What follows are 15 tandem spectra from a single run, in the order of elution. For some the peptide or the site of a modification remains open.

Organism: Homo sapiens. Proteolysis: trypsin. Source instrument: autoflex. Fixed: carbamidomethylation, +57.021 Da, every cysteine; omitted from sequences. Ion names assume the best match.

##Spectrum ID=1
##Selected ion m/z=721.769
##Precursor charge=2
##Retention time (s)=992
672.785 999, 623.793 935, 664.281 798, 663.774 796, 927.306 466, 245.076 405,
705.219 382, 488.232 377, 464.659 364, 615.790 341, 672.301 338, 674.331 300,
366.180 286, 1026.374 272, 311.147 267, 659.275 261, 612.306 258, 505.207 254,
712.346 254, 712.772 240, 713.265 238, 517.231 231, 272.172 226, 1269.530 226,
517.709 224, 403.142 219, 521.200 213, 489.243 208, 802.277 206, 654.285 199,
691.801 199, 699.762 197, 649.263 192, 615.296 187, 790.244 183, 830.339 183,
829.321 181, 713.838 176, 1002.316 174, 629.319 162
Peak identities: {"272.172": "y2", "403.142": "b4", "672.785": "parent-98^2", "712.772": "parent-18^2", "713.265": "parent-17^2", "790.244": "y6", "802.277": "b7-18", "829.321": "y7-98", "927.306": "y7"}
Peptide: GTDELHS[Phospho]PSS[Phospho]PR
Match probability: 0.70
Other candidates: GTDELHS[Phospho]PS[Phospho]SPR (0.20)
The site of the modification is ambiguous.
From protein: Tumor protein p53-inducible nuclear protein 1 (TP53INP1, Q96A56)

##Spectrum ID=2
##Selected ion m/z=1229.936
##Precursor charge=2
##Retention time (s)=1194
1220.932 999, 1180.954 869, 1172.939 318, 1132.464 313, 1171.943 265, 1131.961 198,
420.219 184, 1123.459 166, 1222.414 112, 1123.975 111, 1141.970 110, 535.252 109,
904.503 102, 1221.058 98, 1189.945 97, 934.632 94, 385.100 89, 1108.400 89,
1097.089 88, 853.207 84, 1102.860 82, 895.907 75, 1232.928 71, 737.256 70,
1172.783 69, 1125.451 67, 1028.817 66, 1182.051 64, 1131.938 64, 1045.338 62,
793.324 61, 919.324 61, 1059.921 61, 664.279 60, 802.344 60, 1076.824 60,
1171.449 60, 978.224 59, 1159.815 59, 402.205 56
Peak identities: {"402.205": "y4-18", "420.219": "y4", "535.252": "y5", "664.279": "y6", "793.324": "y7", "1180.954": "parent-98^2", "1220.932": "parent-18^2"}
Peptide: EDLTS[Phospho]DEEQRS[Phospho]SEEEDSASR
Match probability: 0.20
Other candidates: EDLTS[Phospho]DEEQRSS[Phospho]EEEDSASR (0.20); EDLT[Phospho]SDEEQRS[Phospho]SEEEDSASR (0.05); EDLT[Phospho]SDEEQRSS[Phospho]EEEDSASR (0.05)
The site of the modification is ambiguous.

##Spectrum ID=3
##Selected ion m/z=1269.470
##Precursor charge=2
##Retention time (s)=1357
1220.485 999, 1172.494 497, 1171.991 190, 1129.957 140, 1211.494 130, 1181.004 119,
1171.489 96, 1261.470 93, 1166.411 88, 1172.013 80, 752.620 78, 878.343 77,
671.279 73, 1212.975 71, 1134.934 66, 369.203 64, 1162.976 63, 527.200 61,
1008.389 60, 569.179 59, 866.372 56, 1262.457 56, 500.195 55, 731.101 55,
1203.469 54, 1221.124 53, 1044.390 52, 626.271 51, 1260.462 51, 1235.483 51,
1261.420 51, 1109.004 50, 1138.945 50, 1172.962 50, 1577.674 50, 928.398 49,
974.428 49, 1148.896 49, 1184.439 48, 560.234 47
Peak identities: {"369.203": "y3", "671.279": "b5", "866.372": "y8-18", "1044.390": "b8", "1148.896": "y19^2", "1166.411": "y10", "1220.485": "parent-98^2", "1260.462": "parent-18^2"}
Peptide: LKFS[Phospho]DEEDGRDS[Phospho]DEEGAEGHR
Match probability: 0.90
From protein: Protein PRRC2A (PRRC2A, P48634)

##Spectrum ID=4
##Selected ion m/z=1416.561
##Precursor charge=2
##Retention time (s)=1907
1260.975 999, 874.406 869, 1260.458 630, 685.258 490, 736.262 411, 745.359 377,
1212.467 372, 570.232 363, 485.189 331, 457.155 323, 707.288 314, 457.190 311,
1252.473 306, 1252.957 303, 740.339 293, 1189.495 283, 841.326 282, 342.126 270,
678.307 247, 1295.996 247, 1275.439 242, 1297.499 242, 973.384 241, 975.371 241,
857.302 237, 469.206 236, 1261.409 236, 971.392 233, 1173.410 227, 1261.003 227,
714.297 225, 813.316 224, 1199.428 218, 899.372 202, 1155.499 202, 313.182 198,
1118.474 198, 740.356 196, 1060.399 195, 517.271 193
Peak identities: {"313.182": "b4", "342.126": "int PDE", "457.155": "int PDED", "517.271": "y4", "745.359": "y6", "874.406": "y7", "1118.474": "y9", "1189.495": "y10", "1260.458": "y22^2", "1295.996": "y23^2"}
Peptide: VAAAPDEDLDGDDEDDAEDENNIDNR
Match probability: 0.90
From protein: EKC/KEOPS complex subunit GON7 (GON7, Q9BXV9)

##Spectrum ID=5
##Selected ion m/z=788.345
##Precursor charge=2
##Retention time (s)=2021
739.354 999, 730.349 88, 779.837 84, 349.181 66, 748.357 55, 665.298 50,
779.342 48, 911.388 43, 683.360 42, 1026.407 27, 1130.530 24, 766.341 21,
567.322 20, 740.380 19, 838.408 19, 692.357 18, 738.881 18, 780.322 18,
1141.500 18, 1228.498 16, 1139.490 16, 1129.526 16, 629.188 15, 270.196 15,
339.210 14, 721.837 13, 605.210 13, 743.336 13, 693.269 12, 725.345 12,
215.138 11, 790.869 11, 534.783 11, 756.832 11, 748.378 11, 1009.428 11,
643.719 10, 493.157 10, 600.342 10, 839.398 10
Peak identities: {"339.210": "b3-98", "349.181": "y3", "567.322": "b5-98", "665.298": "b5", "739.354": "parent-98^2", "779.342": "parent-18^2", "911.388": "y8", "1026.407": "y9", "1129.526": "b10-98", "1139.490": "y10"}
Peptide: RLS[Phospho]LDSSCLDSSR
Match probability: 0.90
From protein: Poly(A) polymerase gamma (PAPOLG, Q9BWT3)

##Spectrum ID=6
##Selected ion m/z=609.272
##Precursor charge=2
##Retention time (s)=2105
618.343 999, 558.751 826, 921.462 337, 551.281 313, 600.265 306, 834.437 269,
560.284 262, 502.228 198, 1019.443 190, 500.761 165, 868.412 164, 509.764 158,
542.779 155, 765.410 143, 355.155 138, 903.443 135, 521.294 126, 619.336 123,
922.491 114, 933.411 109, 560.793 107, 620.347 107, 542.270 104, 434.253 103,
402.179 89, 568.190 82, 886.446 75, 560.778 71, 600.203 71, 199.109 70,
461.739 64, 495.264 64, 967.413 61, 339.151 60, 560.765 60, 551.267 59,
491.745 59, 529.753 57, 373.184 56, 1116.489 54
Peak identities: {"199.109": "b2", "355.155": "b4-98", "434.253": "y4", "502.228": "b5-98", "509.764": "y10-98^2", "521.294": "y5", "558.751": "y10^2", "560.284": "parent-98^2", "600.203": "b5", "600.265": "parent-18^2", "618.343": "y6", "765.410": "y7", "834.437": "y8-98", "921.462": "y9-98", "1019.443": "y9", "1116.489": "y10"}
Peptide: TPSS[Phospho]FPSSLSK
Match probability: 0.85
Other candidates: TPS[Phospho]SFPSSLSK (0.10)
The site of the modification is ambiguous.

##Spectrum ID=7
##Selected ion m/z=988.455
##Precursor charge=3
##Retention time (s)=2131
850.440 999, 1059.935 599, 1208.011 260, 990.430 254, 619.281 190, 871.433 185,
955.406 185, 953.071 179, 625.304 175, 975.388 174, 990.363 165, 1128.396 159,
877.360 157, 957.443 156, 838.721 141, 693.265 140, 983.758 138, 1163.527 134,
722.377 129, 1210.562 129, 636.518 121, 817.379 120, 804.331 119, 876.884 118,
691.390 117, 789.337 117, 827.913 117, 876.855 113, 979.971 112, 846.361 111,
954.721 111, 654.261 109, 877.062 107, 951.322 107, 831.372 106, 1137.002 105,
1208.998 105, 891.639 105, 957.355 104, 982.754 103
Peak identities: {"619.281": "y5"}
Peptide: KEQTLQGAEEDEDLEGPPSYKPPT[Phospho]PK
Match probability: 0.50

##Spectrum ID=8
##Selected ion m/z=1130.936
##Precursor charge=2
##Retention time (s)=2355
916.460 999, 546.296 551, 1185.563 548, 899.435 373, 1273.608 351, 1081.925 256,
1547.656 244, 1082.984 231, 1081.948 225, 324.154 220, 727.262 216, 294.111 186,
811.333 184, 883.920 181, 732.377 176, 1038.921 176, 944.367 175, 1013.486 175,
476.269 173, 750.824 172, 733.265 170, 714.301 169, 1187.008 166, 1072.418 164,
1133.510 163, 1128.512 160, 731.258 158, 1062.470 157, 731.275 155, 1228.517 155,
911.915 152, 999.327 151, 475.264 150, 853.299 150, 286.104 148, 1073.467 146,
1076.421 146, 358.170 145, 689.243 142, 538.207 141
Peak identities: {"286.104": "b3-98", "475.264": "y4", "546.296": "y5", "731.258": "b7-98", "732.377": "y6", "899.435": "y8-17", "916.460": "y8", "1013.486": "y9-18", "1038.921": "y19-17^2", "1081.948": "parent-98^2", "1185.563": "y11", "1547.656": "y14"}
Peptide: S[Phospho]SEVCADCSGPDPSWASVNR
Match probability: 0.70
Other candidates: SS[Phospho]EVCADCSGPDPSWASVNR (0.20)
The site of the modification is ambiguous.
From protein: ARF GTPase-activating protein GIT2 (GIT2, Q14161)

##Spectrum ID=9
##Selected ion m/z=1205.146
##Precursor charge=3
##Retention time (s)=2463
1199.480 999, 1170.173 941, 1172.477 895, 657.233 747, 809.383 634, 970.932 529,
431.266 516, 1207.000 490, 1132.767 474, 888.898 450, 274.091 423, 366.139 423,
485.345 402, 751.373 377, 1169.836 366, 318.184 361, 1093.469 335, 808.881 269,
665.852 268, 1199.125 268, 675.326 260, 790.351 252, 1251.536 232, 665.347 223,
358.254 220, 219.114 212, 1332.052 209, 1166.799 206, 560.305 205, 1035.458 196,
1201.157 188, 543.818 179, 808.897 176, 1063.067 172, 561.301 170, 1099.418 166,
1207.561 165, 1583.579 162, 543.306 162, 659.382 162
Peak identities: {"219.114": "b2", "318.184": "b3", "431.266": "b4", "485.345": "y4", "543.306": "y9^2", "560.305": "b5", "665.347": "y11^2", "665.852": "y11^2 M+1", "675.326": "b6", "751.373": "y13^2", "790.351": "b7", "808.881": "y14^2", "888.898": "y15^2", "1099.418": "y28^3", "1172.477": "parent-98^3", "1199.125": "parent-18^3", "1199.480": "parent-17^3", "1207.000": "y21^2", "1583.579": "y27-17^2"}
Peptide: FAVIEDDS[Phospho]DEGGDDEYCDGDEDEDDLKKPLK
Match probability: 0.90
From protein: Interferon-induced helicase C domain-containing protein 1 (IFIH1, Q9BYX4)

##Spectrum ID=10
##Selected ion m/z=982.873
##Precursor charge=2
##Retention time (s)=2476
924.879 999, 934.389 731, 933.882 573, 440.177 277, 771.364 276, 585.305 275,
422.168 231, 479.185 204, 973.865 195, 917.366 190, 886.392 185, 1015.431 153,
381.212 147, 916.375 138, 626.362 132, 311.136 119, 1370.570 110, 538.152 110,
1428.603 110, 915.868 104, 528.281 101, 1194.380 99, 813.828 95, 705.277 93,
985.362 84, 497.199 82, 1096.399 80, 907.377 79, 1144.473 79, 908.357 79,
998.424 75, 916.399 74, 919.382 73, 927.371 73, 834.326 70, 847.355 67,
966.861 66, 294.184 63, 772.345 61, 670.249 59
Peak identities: {"311.136": "b4-98", "381.212": "y3", "440.177": "b5-98", "497.199": "b6-98", "528.281": "y4", "538.152": "b5", "585.305": "y5", "771.364": "y7", "886.392": "y8", "933.882": "parent-98^2", "934.389": "parent-98^2 M+1", "973.865": "parent-18^2", "1015.431": "y9", "1096.399": "b11-98", "1144.473": "y10", "1194.380": "b11", "1370.570": "y12"}
Peptide: GPSS[Phospho]EGPEEEDGEGFSFK
Match probability: 0.50
Other candidates: GPS[Phospho]SEGPEEEDGEGFSFK (0.50)
The site of the modification is ambiguous.
From protein: Matrix-remodeling-associated protein 7 (MXRA7, P84157)

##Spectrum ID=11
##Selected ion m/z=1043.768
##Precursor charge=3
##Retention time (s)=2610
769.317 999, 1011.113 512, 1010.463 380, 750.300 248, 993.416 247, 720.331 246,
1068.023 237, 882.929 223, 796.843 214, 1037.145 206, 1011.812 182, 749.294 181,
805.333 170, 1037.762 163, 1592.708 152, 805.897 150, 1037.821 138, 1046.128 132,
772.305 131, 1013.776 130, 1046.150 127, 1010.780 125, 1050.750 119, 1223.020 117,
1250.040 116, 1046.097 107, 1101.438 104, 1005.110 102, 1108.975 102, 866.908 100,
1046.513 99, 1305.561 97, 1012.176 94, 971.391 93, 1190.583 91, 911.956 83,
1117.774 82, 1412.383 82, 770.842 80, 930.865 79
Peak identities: {"720.331": "y13-98^2", "769.317": "y13^2", "772.305": "b8", "796.843": "b16^2", "1011.113": "parent-98^3", "1037.762": "parent-18^3", "1223.020": "y22^2"}
Peptide: [Gln->pyro-Glu]-QEASTGQSPEDHASLAPPLS[Phospho]PDHSS[Phospho]LEAK
Match probability: 0.25
Other candidates: [Gln->pyro-Glu]-QEASTGQSPEDHASLAPPLS[Phospho]PDHS[Phospho]SLEAK (0.25); [Gln->pyro-Glu]-QEASTGQSPEDHASLAPPLSPDHS[Phospho]S[Phospho]LEAK (0.10)
The site of the modification is ambiguous.

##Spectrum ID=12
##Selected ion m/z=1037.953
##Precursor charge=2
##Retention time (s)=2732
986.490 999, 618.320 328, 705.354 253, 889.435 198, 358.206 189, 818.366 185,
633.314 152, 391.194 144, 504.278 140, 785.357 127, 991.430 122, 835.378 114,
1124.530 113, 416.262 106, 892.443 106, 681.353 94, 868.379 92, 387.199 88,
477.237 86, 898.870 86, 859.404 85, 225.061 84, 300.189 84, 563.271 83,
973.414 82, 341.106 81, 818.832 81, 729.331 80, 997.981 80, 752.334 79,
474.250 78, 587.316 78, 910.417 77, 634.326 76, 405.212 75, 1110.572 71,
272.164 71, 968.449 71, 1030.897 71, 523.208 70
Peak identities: {"391.194": "b4", "416.262": "y4", "504.278": "b5", "618.320": "y6", "633.314": "b6", "705.354": "y7", "835.378": "b8", "889.435": "y9", "986.490": "y10", "991.430": "b10-98"}
Peptide: GSVFLESDSS[Phospho]PPSSSDAGLR
Match probability: 0.60
Other candidates: GSVFLESDS[Phospho]SPPSSSDAGLR (0.20); GSVFLES[Phospho]DSSPPSSSDAGLR (0.05)
The site of the modification is ambiguous.
From protein: TBC1 domain family member 16 (TBC1D16, Q8TBP0)

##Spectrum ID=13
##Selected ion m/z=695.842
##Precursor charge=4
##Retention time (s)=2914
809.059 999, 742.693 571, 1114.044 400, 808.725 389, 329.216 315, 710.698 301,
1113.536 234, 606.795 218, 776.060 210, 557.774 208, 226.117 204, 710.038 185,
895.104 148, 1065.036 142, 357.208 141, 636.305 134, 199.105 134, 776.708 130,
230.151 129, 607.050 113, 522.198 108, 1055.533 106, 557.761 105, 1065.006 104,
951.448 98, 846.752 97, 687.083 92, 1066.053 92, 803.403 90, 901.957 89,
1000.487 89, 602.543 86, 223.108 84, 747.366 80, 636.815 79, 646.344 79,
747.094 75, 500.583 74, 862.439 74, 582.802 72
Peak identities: {"226.117": "b3-18", "329.216": "a4", "357.208": "b4", "500.583": "y13^3", "522.198": "y4", "636.305": "y11^2", "742.693": "y19^3", "808.725": "y21^3", "809.059": "y21^3 M+1", "901.957": "y16-98^2", "1065.006": "y18^2", "1113.536": "y19^2", "1114.044": "y19^2 M+1"}
Peptide: VSGLPTPDLSWQLDGKPVRPDS[Phospho]AHK
Match probability: 0.85
Other candidates: VSGLPTPDLS[Phospho]WQLDGKPVRPDSAHK (0.05)
The site of the modification is ambiguous.
From protein: Palladin (PALLD, Q8WX93)

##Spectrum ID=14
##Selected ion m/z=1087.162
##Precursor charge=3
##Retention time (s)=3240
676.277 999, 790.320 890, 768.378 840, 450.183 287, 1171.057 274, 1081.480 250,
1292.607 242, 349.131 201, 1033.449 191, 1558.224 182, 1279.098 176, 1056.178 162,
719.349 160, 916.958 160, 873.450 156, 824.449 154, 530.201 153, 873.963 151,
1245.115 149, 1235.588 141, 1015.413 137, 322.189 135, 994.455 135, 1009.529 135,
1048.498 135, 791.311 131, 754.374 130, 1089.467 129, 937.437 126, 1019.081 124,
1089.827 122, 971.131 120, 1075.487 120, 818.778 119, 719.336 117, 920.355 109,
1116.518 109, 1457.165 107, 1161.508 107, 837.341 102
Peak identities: {"349.131": "y3", "450.183": "y4", "676.277": "y6", "768.378": "b15^2", "790.320": "y7", "824.449": "b8", "873.450": "b17^2", "916.958": "b18^2", "1015.413": "y9-17", "1081.480": "parent-17^3", "1161.508": "y10", "1171.057": "b22^2", "1235.588": "b23^2", "1292.607": "b24^2"}
Peptide: SPSDVKPLPSPDTDVPLSS[Phospho]VEIENPETSDQ
Match probability: 0.40
Other candidates: SPSDVKPLPSPDTDVPLS[Phospho]SVEIENPETSDQ (0.40); SPSDVKPLPS[Phospho]PDTDVPLSSVEIENPETSDQ (0.05)
The site of the modification is ambiguous.
From protein: Glycophorin-A (GYPA, P02724)

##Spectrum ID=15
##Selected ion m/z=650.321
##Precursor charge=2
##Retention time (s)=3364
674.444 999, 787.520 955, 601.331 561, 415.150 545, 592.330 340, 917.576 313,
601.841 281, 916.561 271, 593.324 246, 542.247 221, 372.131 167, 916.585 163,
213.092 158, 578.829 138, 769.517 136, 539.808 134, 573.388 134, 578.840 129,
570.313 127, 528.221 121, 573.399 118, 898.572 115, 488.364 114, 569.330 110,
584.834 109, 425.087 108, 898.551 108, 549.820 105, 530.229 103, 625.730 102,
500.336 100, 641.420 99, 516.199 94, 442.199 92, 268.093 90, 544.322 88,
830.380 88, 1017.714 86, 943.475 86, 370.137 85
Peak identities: {"415.150": "b4-98", "528.221": "b5-98", "573.399": "y5", "601.331": "parent-98^2", "674.444": "y6", "769.517": "y7-18", "787.520": "y7", "898.551": "y8-18", "916.561": "y8"}
Peptide: DS[Phospho]TEITSILLK
Match probability: 0.75
Other candidates: DST[Phospho]EITSILLK (0.15)
The site of the modification is ambiguous.
From protein: E3 ubiquitin-protein ligase HACE1 (HACE1, Q8IYU2)